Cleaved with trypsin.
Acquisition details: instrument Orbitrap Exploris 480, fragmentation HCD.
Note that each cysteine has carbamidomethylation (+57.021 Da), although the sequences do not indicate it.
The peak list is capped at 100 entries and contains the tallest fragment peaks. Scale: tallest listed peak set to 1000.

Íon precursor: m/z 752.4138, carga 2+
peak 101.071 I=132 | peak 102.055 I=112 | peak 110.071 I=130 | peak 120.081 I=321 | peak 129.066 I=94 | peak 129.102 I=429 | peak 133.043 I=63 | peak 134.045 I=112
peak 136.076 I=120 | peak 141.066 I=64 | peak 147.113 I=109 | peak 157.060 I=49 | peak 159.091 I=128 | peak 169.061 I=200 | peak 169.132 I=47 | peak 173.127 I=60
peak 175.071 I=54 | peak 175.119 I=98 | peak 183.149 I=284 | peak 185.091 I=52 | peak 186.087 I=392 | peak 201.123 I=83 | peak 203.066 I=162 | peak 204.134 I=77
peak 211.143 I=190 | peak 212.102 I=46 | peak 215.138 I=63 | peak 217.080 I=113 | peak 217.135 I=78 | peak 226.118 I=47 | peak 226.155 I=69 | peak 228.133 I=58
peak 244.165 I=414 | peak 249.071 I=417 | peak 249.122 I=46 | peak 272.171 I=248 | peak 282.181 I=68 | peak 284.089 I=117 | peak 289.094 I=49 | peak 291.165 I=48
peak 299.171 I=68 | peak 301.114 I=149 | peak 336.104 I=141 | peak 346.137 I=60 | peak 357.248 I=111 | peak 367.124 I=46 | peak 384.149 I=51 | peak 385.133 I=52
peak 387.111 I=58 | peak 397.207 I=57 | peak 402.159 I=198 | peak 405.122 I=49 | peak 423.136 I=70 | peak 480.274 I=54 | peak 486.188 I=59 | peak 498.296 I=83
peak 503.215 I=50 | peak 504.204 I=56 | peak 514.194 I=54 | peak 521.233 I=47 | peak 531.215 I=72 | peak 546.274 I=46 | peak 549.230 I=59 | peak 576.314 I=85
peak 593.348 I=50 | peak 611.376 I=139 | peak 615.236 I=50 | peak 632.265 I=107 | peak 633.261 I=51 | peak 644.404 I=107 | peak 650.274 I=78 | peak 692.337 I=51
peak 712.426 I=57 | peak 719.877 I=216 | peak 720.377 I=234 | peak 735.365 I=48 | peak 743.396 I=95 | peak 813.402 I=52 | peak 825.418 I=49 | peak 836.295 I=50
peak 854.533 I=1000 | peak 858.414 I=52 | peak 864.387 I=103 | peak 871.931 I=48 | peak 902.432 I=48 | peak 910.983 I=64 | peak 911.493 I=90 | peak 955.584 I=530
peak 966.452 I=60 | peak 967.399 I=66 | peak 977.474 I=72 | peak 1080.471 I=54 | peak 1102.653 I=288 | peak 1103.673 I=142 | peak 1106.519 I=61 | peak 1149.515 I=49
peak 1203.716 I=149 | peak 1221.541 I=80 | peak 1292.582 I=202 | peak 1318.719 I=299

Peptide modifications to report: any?
No modifications to list.

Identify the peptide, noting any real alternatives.
GQDTFTPISSILPK
Confidence: 90%
Not ruled out: -

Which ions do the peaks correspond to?
y1+ 147.113, y2+ 244.165, y3+ 357.248, y6+ 644.404, y8+ 854.533, y9+ 955.584, y10+ 1102.653, y11+ 1203.716, y12+ 1318.719, b2+ 186.087, b3+ 301.114, b4+ 402.159, b5+ 549.230, b6+ 650.274, y1-H2O+ 129.102, y2-H2O+ 226.155, y11-H2O++ 593.348, b2-NH3+ 169.061, b3-NH3+ 284.089, b4-H2O+ 384.149, b4-NH3+ 385.133, b5-H2O+ 531.215, b6-H2O+ 632.265, b6-NH3+ 633.261, a5+ 521.233, precursor-H2O++ 743.396, int SS-H2O 157.060, int IS-CO 173.127, int SS 175.071, int PI-CO 183.149, int IS 201.123, int PI 211.143, int DT 217.080, int TF 249.122, int PISSIL 611.376, imm Q 101.071, imm F 120.081

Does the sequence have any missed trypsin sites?
Missed cleavages: none.

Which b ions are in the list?
b2, b3, b4, b5 and b6.

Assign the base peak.
m/z 854.533 is y8+: the last 8 residues (PISSILPK), charge 1+.